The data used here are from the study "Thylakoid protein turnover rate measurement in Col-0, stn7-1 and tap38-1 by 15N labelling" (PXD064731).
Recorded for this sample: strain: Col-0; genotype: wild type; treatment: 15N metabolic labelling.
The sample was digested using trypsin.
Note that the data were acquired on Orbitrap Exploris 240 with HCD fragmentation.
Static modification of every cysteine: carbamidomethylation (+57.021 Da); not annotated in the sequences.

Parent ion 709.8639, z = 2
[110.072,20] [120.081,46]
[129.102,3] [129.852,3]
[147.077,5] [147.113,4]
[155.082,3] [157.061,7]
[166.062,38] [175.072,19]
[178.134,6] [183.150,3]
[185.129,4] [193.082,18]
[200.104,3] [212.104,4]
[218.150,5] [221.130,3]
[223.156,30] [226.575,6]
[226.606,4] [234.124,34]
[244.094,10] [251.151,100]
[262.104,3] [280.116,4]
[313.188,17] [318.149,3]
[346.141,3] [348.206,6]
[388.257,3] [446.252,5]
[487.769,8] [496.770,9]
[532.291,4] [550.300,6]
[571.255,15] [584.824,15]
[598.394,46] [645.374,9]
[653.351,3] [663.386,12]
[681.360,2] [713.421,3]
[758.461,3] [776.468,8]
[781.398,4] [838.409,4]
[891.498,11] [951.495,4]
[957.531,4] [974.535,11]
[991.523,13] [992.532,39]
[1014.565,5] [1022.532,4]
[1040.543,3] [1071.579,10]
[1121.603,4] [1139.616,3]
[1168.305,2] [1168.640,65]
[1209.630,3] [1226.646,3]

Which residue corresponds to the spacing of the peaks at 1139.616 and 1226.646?
Here the gap is 87.030, a match for serine (S) with its residue mass of 87.032.

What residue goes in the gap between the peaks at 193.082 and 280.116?
Difference 87.034, in line with serine (S) (residue mass 87.032).

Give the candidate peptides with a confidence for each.
1) PLHTTIIDTFSSS - 0.99

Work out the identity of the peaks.
110.072	immonium H
120.081	immonium F
175.072	y(2)-H2O+
183.150	a(2)+
193.082	y(2)+
262.104	y(3)-H2O+
280.116	y(3)+
348.206	b(3)+
446.252	b(8)++
487.769	b(9)-H2O++
532.291	b(5)-H2O+
550.300	b(5)+
645.374	b(6)-H2O+
663.386	b(6)+
758.461	b(7)-H2O+
776.468	b(7)+
891.498	b(8)+
974.535	b(9)-H2O+
1121.603	b(10)-H2O+
1139.616	b(10)+
1226.646	b(11)+

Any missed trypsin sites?
No missed cleavages.

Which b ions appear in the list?
b3, b5, b6, b7, b8, b10 and b11.